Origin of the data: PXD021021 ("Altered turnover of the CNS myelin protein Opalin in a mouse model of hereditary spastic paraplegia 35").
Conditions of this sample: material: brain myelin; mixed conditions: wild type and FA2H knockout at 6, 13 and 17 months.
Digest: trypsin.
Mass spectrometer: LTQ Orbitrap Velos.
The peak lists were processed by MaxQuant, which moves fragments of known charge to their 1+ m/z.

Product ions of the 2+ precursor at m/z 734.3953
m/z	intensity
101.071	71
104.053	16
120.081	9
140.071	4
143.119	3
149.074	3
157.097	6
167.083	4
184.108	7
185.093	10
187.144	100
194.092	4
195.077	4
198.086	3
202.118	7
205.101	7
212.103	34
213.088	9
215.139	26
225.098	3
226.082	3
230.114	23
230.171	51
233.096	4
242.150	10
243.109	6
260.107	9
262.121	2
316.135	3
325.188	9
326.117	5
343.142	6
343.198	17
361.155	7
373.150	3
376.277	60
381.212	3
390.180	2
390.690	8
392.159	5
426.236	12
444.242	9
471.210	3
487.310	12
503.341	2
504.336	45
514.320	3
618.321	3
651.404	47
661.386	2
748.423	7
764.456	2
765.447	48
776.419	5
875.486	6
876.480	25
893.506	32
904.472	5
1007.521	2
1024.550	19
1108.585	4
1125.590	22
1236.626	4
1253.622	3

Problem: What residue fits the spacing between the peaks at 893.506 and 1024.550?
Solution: Here the gap is 131.044, a match for methionine (M) with its residue mass of 131.040.

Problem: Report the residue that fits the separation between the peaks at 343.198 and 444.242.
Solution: The gap comes to 101.044. The residue that fits is threonine (T), residue mass 101.048.

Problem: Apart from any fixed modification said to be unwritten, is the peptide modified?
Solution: Yep: a TMT 6/10/11-plex tag on K10.

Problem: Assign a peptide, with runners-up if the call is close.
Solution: {"TLQTMQNFQK(tmt)": 0.99}

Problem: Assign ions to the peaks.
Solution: y_1 = 376.277, y_2 = 504.336, y_3 = 651.404, y_4 = 765.447, y_5 = 893.506, y_6 = 1024.550, y_7 = 1125.590, b_2 = 215.139, b_3 = 343.198, b_4 = 444.242, y_2-NH3 = 487.310, y_4-NH3 = 748.423, y_5-NH3 = 876.480, y_6-NH3 = 1007.521, y_8-NH3 = 1236.626, y_8-H2O^2 = 618.321, b_3-H2O = 325.188, b_4-H2O = 426.236, a_2 = 187.144, internal QT-CO = 202.118, internal TM-CO = 205.101, internal QT-H2O = 212.103, internal QT = 230.114, internal TM = 233.096, internal LQ = 242.150, internal QN = 243.109, internal MQ = 260.107, internal NF = 262.121, internal QTM-H2O = 343.142, internal QTM = 361.155, internal QNF = 390.180, immonium Q = 101.071, immonium M = 104.053, immonium F = 120.081, whole tag = 230.171

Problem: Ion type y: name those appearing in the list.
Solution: y1, y2, y3, y4, y5, y6 and y7.